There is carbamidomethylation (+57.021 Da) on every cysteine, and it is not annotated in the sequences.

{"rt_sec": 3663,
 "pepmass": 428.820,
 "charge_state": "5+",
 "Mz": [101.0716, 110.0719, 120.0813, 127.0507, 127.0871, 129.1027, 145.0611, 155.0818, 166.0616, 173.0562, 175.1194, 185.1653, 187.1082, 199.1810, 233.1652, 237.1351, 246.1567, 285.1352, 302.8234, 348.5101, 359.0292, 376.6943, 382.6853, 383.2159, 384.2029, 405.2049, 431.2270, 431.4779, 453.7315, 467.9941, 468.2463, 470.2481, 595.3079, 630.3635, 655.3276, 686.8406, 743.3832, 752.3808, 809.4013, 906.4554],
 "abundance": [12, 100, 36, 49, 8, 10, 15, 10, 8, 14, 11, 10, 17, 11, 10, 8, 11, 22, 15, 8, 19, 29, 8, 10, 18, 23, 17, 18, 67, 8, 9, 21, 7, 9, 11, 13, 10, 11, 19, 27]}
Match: GDVFHVLDTLHPGPGQSHAR (99%)
Elemental formula: C94H142N30O28
Calculated monoisotopic mass: 2139.0610 Da
Explained intensity: 71%
Protein: Tight junction protein ZO-3 (TJP3, O95049)
Protein positions: 499-518
Taxon: Homo sapiens
Observed mass: 2139.064 Da
Stretches of unproven order: G1-D2, V3-V6, D8-L10, G15-Q16
Labelled peaks:
imm. Q	101.07
imm. H	110.07
imm. F	120.08
internal PG-CO	127.09
a2+	145.06
internal PG	155.08
b2+	173.06
y1+	175.12
internal HV	237.14
y2+	246.16
internal FH	285.14
y9+++	302.82
y10+++	348.51
y7++	376.69
y3+	383.22
internal VFH	384.20
y8++	405.20
y9++	453.73
y4+	470.25
b6+	655.33
y13++	686.84
b14++	743.38
y7+	752.38
y8+	809.40
y9+	906.46

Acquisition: Derived from Homo sapiens. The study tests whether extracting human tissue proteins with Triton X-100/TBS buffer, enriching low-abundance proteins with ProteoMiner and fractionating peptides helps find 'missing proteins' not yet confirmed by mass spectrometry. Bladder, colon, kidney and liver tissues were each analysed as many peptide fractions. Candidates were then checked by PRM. Sample conditions: material: kidney tissue; method: LC-MS/MS, Q Exactive HF. Proteins were digested with trypsin. Fragmentation | HCD.